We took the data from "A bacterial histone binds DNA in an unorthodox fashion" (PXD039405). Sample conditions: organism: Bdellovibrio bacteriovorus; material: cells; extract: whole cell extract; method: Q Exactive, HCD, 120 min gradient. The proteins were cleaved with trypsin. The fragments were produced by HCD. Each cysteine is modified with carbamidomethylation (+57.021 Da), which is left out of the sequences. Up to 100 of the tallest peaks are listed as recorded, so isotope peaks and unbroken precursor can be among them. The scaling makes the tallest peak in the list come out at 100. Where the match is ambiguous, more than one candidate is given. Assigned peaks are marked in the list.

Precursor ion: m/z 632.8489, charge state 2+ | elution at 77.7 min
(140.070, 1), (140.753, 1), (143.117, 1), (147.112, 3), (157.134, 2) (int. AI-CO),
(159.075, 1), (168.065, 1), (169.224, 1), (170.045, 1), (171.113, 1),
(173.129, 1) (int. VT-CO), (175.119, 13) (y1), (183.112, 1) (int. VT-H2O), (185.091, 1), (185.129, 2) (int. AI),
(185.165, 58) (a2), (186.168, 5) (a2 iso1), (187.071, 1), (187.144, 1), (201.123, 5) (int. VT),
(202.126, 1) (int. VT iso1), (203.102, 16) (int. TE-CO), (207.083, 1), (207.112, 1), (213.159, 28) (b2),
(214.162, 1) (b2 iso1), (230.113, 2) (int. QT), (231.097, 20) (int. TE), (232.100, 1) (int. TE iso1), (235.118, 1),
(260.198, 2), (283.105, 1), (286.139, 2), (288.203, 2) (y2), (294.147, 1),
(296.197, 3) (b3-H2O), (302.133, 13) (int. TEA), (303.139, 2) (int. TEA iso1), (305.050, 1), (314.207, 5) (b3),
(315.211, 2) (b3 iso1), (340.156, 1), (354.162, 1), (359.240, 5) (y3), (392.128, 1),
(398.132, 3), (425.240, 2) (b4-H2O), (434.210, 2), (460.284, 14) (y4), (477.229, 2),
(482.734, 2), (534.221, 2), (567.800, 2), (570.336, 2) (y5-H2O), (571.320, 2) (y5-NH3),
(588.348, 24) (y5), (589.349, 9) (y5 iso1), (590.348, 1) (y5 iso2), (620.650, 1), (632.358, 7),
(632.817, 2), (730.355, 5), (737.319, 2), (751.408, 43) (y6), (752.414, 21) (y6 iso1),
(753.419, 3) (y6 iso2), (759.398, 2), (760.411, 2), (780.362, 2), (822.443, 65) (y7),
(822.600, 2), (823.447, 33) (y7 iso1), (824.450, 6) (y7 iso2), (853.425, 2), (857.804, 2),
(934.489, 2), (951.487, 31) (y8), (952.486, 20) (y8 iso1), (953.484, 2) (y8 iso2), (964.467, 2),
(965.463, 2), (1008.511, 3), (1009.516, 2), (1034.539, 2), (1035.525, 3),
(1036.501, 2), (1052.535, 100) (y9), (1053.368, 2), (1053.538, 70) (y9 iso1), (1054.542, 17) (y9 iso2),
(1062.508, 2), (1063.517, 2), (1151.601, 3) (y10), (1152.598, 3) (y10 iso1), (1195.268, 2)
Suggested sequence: LVTEAYQTAIR (probable, 95%)
Modifications: none; Formula: C56H93N15O18; Error: +0.7 ppm; Matched intensity: 87%; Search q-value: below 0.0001